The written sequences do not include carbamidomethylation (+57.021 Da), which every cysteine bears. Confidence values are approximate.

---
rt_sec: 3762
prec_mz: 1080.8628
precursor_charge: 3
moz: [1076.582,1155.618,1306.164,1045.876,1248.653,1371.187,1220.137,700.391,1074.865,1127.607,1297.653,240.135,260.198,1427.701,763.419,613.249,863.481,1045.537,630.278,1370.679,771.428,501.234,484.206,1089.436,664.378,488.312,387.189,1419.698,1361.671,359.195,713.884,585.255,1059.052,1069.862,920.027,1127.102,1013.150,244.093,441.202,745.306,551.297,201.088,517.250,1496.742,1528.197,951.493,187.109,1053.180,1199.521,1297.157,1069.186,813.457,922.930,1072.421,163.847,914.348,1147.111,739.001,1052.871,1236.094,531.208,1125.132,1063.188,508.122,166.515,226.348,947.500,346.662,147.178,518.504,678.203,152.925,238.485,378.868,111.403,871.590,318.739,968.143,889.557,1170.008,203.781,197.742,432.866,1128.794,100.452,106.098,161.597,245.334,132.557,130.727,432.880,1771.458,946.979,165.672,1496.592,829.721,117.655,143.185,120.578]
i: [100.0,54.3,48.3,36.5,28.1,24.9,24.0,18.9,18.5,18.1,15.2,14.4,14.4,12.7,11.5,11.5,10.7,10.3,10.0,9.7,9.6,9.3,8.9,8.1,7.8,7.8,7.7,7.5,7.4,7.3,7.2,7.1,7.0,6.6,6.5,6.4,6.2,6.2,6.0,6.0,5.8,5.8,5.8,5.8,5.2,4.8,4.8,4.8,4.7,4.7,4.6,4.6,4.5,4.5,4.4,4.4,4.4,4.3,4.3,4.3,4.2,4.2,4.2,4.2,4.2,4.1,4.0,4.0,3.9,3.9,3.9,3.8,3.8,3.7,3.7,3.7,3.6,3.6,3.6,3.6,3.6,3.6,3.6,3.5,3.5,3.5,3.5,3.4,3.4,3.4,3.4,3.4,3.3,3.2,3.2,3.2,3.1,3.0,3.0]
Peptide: VSAENEN[Deamidated]GEGTPSEITVVARDDVVAPDLDLK (90%)
PTMs: deamidation on N7; Elemental formula: C136H222N36O55; Mass error: -0.5 ppm; Species: Homo sapiens; Observed mass: 3239.567 Da
Annotation:
187.109  b2
201.088  internal-AE
240.135  b3-H2O
244.093  internal-EN
260.198  y2
359.195  a4
387.189  b4
441.202  internal-PDLD
484.206  b5-NH3
488.312  y4
501.234  b5
613.249  b6-NH3
630.278  b6
700.391  y6
713.884  y13²⁺
745.306  b7
763.419  y14²⁺
771.428  y7
863.481  y16²⁺
914.348  b9-NH3
920.027  y17²⁺
1072.421  b11-NH3
1074.865  parent-H2O³⁺
1076.582  y20²⁺
1089.436  b11
1127.102  y21²⁺
1147.111  y22-NH3²⁺
1155.618  y22²⁺
1220.137  y23²⁺
1248.653  y24²⁺
1297.157  y25-H2O²⁺
1297.653  y25-NH3²⁺
1306.164  y25²⁺
1361.671  y26-H2O²⁺
1370.679  y26²⁺
1371.187  y26²⁺ 13C
1427.701  y27²⁺

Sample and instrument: Sample from Homo sapiens. The sample: clinical group: histologically normal; time: adult; material: heart; extract: basic reversed-phase peptide fractionation; method: basic reversed-phase fractionation, LTQ Orbitrap Velos; fraction: 22. The digesting enzyme was trypsin. MS/MS fragmentation: HCD.